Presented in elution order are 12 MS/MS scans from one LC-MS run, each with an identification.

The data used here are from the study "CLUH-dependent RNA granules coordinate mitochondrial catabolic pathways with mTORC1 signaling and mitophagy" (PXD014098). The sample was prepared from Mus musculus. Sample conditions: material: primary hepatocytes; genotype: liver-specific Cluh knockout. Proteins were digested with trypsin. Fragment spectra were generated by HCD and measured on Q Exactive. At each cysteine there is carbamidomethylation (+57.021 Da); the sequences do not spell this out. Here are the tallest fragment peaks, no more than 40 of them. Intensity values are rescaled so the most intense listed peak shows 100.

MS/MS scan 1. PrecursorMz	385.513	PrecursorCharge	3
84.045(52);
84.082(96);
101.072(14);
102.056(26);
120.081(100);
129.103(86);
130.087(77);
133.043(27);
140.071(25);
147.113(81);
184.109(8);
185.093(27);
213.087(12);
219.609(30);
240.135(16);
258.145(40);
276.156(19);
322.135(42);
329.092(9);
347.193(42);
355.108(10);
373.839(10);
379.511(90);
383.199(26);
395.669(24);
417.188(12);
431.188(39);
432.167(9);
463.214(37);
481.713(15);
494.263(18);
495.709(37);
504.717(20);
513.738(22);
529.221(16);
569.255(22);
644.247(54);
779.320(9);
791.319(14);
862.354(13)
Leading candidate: QTCRDFAEK
Confidence in the match: 99%
Neutral mass: 1153.517 Da
Peak annotations:
imm E-H2O 84.045
imm K-NH3 84.082
a1+ 101.072
imm E 102.056
imm F 120.081
y1-H2O+ 129.103
y1-NH3+ 130.087
imm C(cam) 133.043
y1+ 147.113
b2-NH3+ 213.087
y2-H2O+ 258.145
y2+ 276.156
b5-H2O++ 322.135
y3+ 347.193
precursor-H2O+++ 379.511
y6++ 383.199
b6-H2O++ 395.669
b7-H2O++ 431.188
internal CRD 432.167
y7++ 463.214
y4+ 494.263
b8-H2O++ 495.709
b8++ 504.717
y8++ 513.738
b4-NH3+ 529.221
b5-NH3+ 644.247
b6-NH3+ 791.319
b7-NH3+ 862.354

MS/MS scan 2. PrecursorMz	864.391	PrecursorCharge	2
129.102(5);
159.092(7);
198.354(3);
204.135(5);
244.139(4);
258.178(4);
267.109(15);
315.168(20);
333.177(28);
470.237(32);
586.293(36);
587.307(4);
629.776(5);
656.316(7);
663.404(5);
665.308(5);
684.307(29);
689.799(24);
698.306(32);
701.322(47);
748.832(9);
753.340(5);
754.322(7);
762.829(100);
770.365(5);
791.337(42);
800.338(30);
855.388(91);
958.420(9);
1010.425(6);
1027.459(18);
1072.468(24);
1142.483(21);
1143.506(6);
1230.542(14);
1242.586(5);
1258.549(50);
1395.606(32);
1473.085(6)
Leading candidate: RSAGVDDQENWHEGK
Confidence in the match: 99%
Neutral mass: 1726.767 Da
Peak annotations:
y1-H2O+ 129.102
imm W 159.092
y2+ 204.135
b2+ 244.139
internal HE 267.109
y3-H2O+ 315.168
y3+ 333.177
y4+ 470.237
b6+ 586.293
b11++ 629.776
y5+ 656.316
b12-NH3++ 689.799
b12++ 698.306
b7+ 701.322
b13++ 762.829
y6+ 770.365
b14++ 791.337
precursor-H2O++ 855.388
b9+ 958.420
y8-NH3+ 1010.425
y8+ 1027.459
b10+ 1072.468
y9+ 1142.483
b11+ 1258.549
b12+ 1395.606

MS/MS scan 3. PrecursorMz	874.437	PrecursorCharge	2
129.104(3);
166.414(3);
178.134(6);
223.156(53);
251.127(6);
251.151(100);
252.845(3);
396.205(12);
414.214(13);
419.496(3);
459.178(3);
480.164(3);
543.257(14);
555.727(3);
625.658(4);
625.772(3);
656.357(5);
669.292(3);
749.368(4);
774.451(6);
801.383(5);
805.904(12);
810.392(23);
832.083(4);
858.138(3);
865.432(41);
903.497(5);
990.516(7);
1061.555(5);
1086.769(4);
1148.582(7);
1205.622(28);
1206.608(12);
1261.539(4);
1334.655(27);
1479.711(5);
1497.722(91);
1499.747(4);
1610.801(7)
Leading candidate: HLYEGSASESAEALRK
Confidence in the match: 99%
Neutral mass: 1746.859 Da
Peak annotations:
y1-H2O+ 129.104
a2+ 223.156
b2+ 251.151
b3-H2O+ 396.205
b3+ 414.214
b4+ 543.257
b6-H2O+ 669.292
y14++ 749.368
y7+ 774.451
b15++ 801.383
y15++ 805.904
precursor-H2O++ 865.432
y8+ 903.497
y9+ 990.516
y10+ 1061.555
y11+ 1148.582
y12+ 1205.622
b12+ 1261.539
y13+ 1334.655
y14-H2O+ 1479.711
y14+ 1497.722
y15+ 1610.801

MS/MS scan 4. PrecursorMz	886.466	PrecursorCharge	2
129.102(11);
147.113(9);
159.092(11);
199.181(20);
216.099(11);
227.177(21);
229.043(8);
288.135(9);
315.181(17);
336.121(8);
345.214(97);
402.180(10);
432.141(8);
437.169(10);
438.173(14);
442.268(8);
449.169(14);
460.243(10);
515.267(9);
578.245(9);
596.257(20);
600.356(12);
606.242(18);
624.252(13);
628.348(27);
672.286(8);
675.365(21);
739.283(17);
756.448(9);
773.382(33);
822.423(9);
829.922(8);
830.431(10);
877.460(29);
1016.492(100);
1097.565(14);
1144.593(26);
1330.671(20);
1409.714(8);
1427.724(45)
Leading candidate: ILSQWKPEDSKDPTK
Confidence in the match: 99%
Neutral mass: 1770.917 Da
Peak annotations:
y1-H2O+ 129.102
y1+ 147.113
imm W 159.092
a2+ 199.181
internal SQ 216.099
b2+ 227.177
internal WK 315.181
y3+ 345.214
internal SQW 402.180
b4+ 442.268
y4+ 460.243
internal LSQW 515.267
a5+ 600.356
b5+ 628.348
internal PEDSKD 672.286
y6+ 675.365
b6+ 756.448
y13++ 773.382
y14++ 829.922
y14++ isotope 830.431
precursor-H2O++ 877.460
y9+ 1016.492
b9+ 1097.565
y10+ 1144.593
y11+ 1330.671
b12-H2O+ 1409.714
b12+ 1427.724

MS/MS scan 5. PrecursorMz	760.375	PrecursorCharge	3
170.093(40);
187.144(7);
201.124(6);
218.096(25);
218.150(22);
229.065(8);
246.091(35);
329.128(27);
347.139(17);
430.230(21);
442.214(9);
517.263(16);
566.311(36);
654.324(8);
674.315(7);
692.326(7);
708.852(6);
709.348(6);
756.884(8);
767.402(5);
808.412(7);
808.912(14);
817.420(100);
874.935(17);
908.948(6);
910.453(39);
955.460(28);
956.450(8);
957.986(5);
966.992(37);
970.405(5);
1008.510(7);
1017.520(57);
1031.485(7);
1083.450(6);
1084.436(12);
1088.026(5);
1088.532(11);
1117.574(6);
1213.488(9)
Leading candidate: NMTLADPENRQLEIHSPDAK
Confidence in the match: 99%
Neutral mass: 2278.103 Da
Peak annotations:
y2-NH3+ 201.124
a2+ 218.096
y2+ 218.150
b2-NH3+ 229.065
b2+ 246.091
b3-H2O+ 329.128
b3+ 347.139
y4+ 430.230
b4-H2O+ 442.214
y5+ 517.263
y6+ 654.324
y7+ 767.402
y14-H2O++ 808.412
y14-NH3++ 808.912
y14++ 817.420
y15++ 874.935
y16++ 910.453
y17-H2O++ 957.986
y17++ 966.992
y18-H2O++ 1008.510
y18++ 1017.520
b18++ 1031.485

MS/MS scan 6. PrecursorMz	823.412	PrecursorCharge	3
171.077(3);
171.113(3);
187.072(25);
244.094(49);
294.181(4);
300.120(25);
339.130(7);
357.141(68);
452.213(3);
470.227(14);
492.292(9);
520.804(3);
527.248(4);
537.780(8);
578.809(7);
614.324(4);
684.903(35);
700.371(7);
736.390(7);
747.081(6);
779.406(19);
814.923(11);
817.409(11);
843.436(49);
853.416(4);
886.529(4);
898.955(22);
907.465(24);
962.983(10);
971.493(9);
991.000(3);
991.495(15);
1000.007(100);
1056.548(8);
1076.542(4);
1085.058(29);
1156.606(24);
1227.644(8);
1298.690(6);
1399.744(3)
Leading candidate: [Acetyl]-AGEGLGQQGASATAAPETREHLFK
Confidence in the match: 99%
Neutral mass: 2467.214 Da
Peak annotations:
b2+ 171.077
internal GL 171.113
internal GE 187.072
internal GEG 244.094
y2+ 294.181
b3+ 300.120
b4-H2O+ 339.130
b4+ 357.141
b5-H2O+ 452.213
b5+ 470.227
b6+ 527.248
y9++ 578.809
y10++ 614.324
y12++ 700.371
y14++ 779.406
y15++ 814.923
precursor-H2O+++ 817.409
y16++ 843.436
y17-NH3++ 898.955
y17++ 907.465
y18-NH3++ 962.983
y18++ 971.493
y19-H2O++ 991.000
y19-NH3++ 991.495
y19++ 1000.007
y20++ 1056.548
y21-NH3++ 1076.542
y21++ 1085.058
y9+ 1156.606
y10+ 1227.644
y11+ 1298.690
y12+ 1399.744

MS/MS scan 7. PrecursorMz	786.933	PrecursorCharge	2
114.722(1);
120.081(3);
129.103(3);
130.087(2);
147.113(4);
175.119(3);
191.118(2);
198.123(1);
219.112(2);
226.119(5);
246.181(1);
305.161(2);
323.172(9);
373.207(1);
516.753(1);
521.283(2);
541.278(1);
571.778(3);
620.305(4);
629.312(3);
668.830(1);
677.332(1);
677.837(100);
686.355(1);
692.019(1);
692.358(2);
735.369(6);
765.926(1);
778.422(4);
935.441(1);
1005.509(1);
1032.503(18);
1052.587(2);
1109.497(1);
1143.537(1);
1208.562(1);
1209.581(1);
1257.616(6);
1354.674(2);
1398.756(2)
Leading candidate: LANLRQQVEQFAR
Confidence in the match: 90%
Neutral mass: 1571.851 Da
Peak annotations:
imm F 120.081
y1+ 175.119
y4+ 521.283
y11-NH3++ 686.355
precursor-NH3++ 778.422
y8+ 1005.509
b9+ 1052.587
b12+ 1398.756

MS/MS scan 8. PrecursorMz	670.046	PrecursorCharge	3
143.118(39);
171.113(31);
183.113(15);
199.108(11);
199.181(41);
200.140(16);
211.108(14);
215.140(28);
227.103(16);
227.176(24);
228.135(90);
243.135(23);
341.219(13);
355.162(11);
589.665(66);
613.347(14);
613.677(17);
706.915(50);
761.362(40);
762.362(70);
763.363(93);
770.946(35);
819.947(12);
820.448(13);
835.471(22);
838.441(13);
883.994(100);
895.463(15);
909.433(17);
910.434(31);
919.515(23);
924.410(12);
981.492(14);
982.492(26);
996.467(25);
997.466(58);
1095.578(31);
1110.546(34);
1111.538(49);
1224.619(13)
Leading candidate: GLAPEQPVTLRSVLRDEK
Confidence in the match: 90%
Neutral mass: 2007.116 Da
Peak annotations:
a2+ 143.118
b2+ 171.113
internal PEQ 355.162
y15+++ 589.665
y16+++ 613.347
y16+++ isotope 613.677
y12++ 706.915
y13++ 770.946
y14++ 835.471
y15++ 883.994
y16++ 919.515

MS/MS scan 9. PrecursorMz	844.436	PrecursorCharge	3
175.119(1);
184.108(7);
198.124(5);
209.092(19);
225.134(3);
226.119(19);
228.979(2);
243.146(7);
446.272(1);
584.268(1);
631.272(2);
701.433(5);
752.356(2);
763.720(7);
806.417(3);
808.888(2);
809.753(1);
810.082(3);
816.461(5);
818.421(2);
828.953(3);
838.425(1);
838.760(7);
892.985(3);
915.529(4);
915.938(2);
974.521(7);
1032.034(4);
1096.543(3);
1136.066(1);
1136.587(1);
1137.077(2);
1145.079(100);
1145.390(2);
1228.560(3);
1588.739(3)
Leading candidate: NKPEDYQGGRTGEAIVDAALSALR
Confidence in the match: 99%
Neutral mass: 2530.286 Da
Peak annotations:
y1+ 175.119
b2-H2O+ 225.134
b2-NH3+ 226.119
b2+ 243.146
y4+ 446.272
b5+ 584.268
y7+ 701.433
b14++ 752.356
y22+++ 763.720
y23+++ 806.417
b15++ 808.888
y8+ 816.461
y17++ 828.953
precursor-H2O+++ 838.425
precursor-NH3+++ 838.760
y18++ 892.985
y9+ 915.529
b17++ 915.938
y19++ 974.521
y20++ 1032.034
y21++ 1096.543
y22-H2O++ 1136.066
y22++ 1145.079
b11-H2O+ 1228.560

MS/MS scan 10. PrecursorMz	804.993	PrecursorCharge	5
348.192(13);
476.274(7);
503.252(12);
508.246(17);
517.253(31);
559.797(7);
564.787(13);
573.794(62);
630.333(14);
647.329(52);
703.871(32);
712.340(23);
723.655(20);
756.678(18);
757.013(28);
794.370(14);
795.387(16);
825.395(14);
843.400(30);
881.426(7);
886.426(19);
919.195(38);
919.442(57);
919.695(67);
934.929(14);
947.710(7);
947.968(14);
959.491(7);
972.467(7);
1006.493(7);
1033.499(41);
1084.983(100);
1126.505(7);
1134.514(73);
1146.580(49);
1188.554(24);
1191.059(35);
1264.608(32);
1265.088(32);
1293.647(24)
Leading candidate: SFIPVERSDTTFLFLVGQDDHNWKSEFYADEISK
Confidence in the match: 90%
Neutral mass: 4019.929 Da
Peak annotations:
b3+ 348.192
y4+ 476.274
y18+++ 723.655
y19+++ 756.678
y19+++ isotope 757.013
y20+++ 794.370
y7+ 825.395
y21+++ 843.400
y15++ 934.929
y8+ 972.467
y18++ 1084.983
y19++ 1134.514
y10+ 1188.554
y20++ 1191.059
y21++ 1264.608

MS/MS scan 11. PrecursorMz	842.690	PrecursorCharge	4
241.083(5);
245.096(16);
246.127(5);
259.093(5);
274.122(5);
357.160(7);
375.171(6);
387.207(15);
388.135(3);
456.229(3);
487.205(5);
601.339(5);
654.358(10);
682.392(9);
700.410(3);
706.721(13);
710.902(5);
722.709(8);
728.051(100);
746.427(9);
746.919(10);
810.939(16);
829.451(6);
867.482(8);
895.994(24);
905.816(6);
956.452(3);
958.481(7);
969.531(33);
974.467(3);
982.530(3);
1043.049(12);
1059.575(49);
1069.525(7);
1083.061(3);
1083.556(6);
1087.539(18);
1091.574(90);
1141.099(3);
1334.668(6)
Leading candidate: LICLTVEEEVPM[Oxidation]FGLEAIWRNGQVVGHVR
Confidence in the match: 99%
Neutral mass: 3366.731 Da
Peak annotations:
internal EE-H2O 241.083
internal PM[Oxidation] 245.096
internal IC-CO 246.127
internal EE 259.093
internal IC 274.122
internal CLT-H2O 357.160
internal CLT 375.171
b3+ 387.207
internal EEE 388.135
internal RNGQ 456.229
internal VEEE 487.205
b5+ 601.339
y11++ 654.358
b6-H2O+ 682.392
b6+ 700.410
y12++ 710.902
y19+++ 728.051
y13++ 746.427
y14++ 810.939
b7+ 829.451
y15++ 867.482
y16++ 895.994
b8+ 958.481
y17++ 969.531
y18++ 1043.049
y19-CH4SO++ 1059.575
b9-H2O+ 1069.525
y19-NH3++ 1083.061
y19-NH3++ isotope 1083.556
b9+ 1087.539
y19++ 1091.574
y20++ 1141.099
y23++ 1334.668

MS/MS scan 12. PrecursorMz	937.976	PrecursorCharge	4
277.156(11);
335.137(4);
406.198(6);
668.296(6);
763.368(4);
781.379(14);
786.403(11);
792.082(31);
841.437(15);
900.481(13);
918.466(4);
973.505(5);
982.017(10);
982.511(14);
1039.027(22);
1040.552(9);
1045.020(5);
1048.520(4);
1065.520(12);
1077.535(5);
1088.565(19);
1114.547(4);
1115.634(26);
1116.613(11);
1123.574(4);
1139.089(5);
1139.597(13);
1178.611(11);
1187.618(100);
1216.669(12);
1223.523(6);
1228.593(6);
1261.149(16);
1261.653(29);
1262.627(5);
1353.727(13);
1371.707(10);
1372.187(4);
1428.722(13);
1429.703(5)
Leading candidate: LYEFDLINGYFPTVNYTTMIHTPENPVIRYK
Confidence in the match: 99%
Neutral mass: 3747.875 Da
Peak annotations:
b2+ 277.156
internal NGY 335.137
b3+ 406.198
b5+ 668.296
b6-H2O+ 763.368
b6+ 781.379
y20+++ 792.082
y14-NH3++ 841.437
y15++ 900.481
y16-NH3++ 973.505
y16++ 982.017
y16++ isotope 982.511
y17++ 1039.027
b9+ 1065.520
y18++ 1088.565
y9+ 1115.634
y19++ 1139.089
y20-H2O++ 1178.611
y20++ 1187.618
y10+ 1216.669
b10+ 1228.593
y21++ 1261.149
y21++ isotope 1261.653
y11+ 1353.727